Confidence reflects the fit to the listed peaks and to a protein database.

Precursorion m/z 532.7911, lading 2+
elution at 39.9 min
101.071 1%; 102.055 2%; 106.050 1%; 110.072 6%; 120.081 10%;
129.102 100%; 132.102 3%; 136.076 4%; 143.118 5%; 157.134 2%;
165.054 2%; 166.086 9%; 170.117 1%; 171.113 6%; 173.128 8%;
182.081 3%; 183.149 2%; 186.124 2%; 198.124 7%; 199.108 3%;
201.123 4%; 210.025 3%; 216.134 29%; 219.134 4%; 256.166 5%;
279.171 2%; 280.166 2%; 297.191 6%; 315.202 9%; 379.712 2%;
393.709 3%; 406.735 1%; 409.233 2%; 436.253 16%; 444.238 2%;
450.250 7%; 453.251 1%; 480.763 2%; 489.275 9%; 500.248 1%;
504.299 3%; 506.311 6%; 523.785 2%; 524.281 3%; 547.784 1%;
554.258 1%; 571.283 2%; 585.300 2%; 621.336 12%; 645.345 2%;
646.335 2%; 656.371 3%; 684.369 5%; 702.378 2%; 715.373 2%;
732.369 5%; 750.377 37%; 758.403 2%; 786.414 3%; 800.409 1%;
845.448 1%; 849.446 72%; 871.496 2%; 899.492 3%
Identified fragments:
166.086: y1 +F
279.171: y2 +I
506.311: y4 +RA
621.336: y5 +D
750.377: y6 +E
849.446: y7 +V
489.275: y8++ +K
216.134: b2 +SK
315.202: b3 +V
715.373: b6 +EDR
786.414: b7 +A
393.709: b7++
899.492: b8 +I
450.250: b8++
732.369: y6-H2O
480.763: y8-NH3++
198.124: b2-H2O
199.108: b2-NH3
297.191: b3-H2O
871.496: a8
523.785: precursor-H2O++
524.281: precursor-NH3++
500.248: int. VEDR
102.055: Imm-E
120.081: Imm-F
Call: SKVEDRAIF
Posterior probability: 0.99
PTMs: none
Chemical formula: C47H77N13O15
Calculated mass: 1063.5662 Da
Precursor mass error: +1.3 ppm
Bonds covered: 8 of 8
Protein match: Unconventional myosin-Id (MYO1D, O94832)
Position in protein: 870-878
Taxon: Homo sapiens

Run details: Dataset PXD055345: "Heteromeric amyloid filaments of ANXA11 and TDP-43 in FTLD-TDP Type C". Origin (species): Homo sapiens. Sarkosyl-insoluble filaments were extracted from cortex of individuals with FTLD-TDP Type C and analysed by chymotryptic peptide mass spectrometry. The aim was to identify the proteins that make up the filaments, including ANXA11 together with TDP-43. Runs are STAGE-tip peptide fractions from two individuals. Sample details: material: prefrontal cortex, sarkosyl-insoluble filament extract; clinical group: FTLD-TDP type C; extract: sarkosyl-insoluble, chymotrypsin digest; fraction: 2. Protease used: chymotrypsin. Instrument: Q Exactive Plus; fragmentation: HCD.